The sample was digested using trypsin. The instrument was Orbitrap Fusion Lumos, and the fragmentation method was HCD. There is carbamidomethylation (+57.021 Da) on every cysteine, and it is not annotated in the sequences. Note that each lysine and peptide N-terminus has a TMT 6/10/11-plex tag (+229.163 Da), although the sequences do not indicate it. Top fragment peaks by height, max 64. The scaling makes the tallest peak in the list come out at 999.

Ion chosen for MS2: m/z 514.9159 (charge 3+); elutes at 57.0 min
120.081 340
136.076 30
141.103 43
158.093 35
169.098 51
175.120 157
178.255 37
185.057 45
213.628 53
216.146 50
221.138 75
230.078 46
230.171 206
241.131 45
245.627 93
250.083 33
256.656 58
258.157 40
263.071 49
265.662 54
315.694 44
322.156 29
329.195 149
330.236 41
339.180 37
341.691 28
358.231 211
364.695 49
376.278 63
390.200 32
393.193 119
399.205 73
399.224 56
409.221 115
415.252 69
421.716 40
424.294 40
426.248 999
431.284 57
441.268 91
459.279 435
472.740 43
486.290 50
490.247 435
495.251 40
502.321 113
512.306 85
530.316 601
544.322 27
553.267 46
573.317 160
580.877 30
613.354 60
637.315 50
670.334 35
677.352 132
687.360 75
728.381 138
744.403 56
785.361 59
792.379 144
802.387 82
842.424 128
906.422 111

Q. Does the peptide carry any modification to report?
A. Affirmative: oxidation on M4 and oxidation on M10.

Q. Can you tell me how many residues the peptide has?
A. 11 amino acid residues.

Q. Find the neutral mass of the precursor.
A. A neutral mass of 1541.726 Da follows from (m/z − 1.00728) × 3.

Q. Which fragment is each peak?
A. y1 +R at 175.120, y2 +M[+15.9949] at 322.156, y3 +A at 393.193, y4 +P at 490.247, y4²⁺ at 245.627, y5 +F at 637.315, b1 +Q at 358.231, b2 +T at 459.279, b3 +A at 530.316, b4 +M[+15.9949] at 677.352, b5 +D at 792.379, b6 +N at 906.422, y1-NH3 at 158.093, y2-CH4SO at 258.157, y3-CH4SO at 329.195, y4-CH4SO at 426.248, y4-CH4SO²⁺ at 213.628, y5-CH4SO at 573.317, y6-CH4SO at 687.360, y7-CH4SO at 802.387, b2-H2O at 441.268, b3-H2O at 512.306, b4-CH4SO at 613.354, b5-CH4SO at 728.381, b6-CH4SO at 842.424, a1 at 330.236, a2 at 431.284, a3 at 502.321, int(PA-CO) at 141.103, int(PA) at 169.098, int(DN) at 230.078, int(M[+15.9949]D) at 263.071, imm. F at 120.081, tag ion at 230.171

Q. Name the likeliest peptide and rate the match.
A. QTAM[+15.9949]DNFPAM[+15.9949]R
Estimated confidence: confident, 99%
Could also be: none found

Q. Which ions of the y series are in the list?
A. y1, y2, y3, y4 and y5.